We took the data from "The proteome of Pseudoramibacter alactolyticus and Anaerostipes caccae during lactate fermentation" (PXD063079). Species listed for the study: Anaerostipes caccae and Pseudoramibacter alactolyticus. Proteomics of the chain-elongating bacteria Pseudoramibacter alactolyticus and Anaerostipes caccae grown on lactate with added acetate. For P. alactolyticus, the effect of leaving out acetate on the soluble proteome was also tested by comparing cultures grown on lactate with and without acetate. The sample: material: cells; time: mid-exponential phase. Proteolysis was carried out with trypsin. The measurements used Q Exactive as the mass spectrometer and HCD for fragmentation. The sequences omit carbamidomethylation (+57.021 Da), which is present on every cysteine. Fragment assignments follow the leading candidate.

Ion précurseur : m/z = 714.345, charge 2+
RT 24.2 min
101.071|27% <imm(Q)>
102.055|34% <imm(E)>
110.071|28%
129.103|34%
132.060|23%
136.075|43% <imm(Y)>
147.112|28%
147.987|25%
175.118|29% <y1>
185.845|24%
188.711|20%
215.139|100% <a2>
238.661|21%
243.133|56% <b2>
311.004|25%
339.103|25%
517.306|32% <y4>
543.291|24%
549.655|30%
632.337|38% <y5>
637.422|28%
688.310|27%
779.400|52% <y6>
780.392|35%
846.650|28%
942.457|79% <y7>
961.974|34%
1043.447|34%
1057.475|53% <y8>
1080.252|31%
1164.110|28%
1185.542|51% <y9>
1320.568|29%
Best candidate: LEQDYFDDKVR
Confidence in the match: near certain, 99%
Alternatives: nothing close
Modified residues: none
Formula: C63H94N16O22
Explained intensity: 51%
Cleavages seen: 7 of 10
From protein: UDP-galactopyranose mutase (glf, E6MFA2)
Protein positions: 210-220